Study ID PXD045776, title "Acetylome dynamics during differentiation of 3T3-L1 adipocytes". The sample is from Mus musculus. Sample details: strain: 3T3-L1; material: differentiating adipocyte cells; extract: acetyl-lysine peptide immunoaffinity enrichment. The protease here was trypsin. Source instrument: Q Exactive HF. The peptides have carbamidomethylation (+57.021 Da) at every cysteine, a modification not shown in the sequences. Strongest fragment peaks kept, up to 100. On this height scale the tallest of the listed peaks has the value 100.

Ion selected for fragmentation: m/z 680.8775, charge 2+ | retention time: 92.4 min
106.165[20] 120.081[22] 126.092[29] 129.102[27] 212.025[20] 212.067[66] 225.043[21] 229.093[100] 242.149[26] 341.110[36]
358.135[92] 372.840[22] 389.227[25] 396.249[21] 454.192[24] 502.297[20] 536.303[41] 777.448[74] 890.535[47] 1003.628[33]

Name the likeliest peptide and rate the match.
1. NNELLAK(ac)FLEK (99%)

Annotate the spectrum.
536.30: y4, 777.45: y6 +AK(ac), 389.23: y6²⁺, 890.54: y7 +L, 1003.63: y8 +L, 229.09: b2 +NN, 358.14: b3 +E, 129.10: y1-H2O, 212.07: b2-NH3, 341.11: b3-NH3, 454.19: b4-NH3, 242.15: int(AK(ac)), 502.30: int(LAK(ac)F), 120.08: imm. F, 126.09: imm. K(ac)-NH3

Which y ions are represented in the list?
y4, y6, y7 and y8.

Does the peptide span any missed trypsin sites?
Zero.

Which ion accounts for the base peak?
Identity of m/z 229.093: b2 - the first 2 residues (NN), charge 1+.